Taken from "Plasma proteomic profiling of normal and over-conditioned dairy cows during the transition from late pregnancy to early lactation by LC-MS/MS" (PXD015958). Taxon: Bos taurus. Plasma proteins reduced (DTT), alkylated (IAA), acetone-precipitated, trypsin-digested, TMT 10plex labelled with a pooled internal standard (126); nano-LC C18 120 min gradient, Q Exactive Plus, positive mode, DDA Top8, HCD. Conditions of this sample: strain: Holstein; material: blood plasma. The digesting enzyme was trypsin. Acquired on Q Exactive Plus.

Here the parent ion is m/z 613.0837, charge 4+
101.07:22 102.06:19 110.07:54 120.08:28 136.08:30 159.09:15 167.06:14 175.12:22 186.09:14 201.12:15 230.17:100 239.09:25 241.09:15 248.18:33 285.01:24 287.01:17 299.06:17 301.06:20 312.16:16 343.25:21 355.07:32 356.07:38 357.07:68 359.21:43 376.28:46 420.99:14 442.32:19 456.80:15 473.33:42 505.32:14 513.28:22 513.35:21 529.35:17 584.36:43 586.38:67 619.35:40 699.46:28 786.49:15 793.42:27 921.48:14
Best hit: (tmt)-IVSGISEGQVETVQSSPVTFR
Estimated probability: 75%
Explained peaks: y1 (175.12), y5 (619.35), y7 (793.42), y8 (921.48), b1 (343.25), b2 (442.32), b3 (529.35), b4 (586.38), b5 (699.46), b6 (786.49), imm(Q) (101.07), imm(E) (102.06), imm(F) (120.08), cleaved tag (230.17)